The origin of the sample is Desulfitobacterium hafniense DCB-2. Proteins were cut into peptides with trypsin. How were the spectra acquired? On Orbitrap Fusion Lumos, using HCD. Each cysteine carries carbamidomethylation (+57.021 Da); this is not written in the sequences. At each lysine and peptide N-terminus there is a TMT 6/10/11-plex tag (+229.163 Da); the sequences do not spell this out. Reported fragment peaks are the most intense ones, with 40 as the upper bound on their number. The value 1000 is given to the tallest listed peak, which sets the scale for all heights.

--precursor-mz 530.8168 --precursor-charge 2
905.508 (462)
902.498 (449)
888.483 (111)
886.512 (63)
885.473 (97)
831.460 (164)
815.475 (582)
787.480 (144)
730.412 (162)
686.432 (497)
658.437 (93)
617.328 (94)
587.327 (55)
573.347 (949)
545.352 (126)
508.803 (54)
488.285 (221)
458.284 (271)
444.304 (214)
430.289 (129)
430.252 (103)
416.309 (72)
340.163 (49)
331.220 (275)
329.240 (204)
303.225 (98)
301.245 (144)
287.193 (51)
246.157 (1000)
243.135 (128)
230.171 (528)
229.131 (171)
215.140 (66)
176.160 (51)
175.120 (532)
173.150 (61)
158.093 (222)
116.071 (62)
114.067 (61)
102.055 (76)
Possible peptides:
1. TIELEAR, 0.99
Mods: only the fixed ones
Formula: C43[13C]4H82N11[15N]O15
Monoisotopic mass: 1059.6127 Da
Mass error: +6.0 ppm
Cleavages seen: 6 of 6
Protein's organism: Desulfitobacterium hafniense
Neutral mass: 1059.619 Da
Order not fixed by the main ion series: none
Matched peaks: 102.055 = immonium E, 158.093 = y1-NH3, 175.120 = y1, 215.140 = int(IE-CO), 229.131 = y2-NH3, 230.171 = cleaved tag, 243.135 = int(IE), 246.157 = y2, 303.225 = a1, 331.220 = b1, 416.309 = a2, 444.304 = b2, 488.285 = y4, 545.352 = a3, 573.347 = b3, 617.328 = y5, 658.437 = a4, 686.432 = b4, 730.412 = y6, 787.480 = a5, 815.475 = b5, 886.512 = b6